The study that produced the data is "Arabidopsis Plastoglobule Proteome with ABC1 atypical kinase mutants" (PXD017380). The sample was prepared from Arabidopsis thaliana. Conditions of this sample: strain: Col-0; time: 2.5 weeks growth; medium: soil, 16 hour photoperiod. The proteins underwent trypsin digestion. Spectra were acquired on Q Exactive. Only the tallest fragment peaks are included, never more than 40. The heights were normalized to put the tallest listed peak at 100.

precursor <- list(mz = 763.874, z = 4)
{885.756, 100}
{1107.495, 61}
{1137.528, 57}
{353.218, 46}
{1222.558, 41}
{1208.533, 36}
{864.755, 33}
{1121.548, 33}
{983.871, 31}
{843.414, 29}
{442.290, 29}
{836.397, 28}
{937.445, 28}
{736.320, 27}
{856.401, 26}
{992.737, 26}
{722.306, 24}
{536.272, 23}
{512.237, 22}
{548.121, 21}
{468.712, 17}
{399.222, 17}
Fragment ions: no ion series assigned
Shortlist: not identified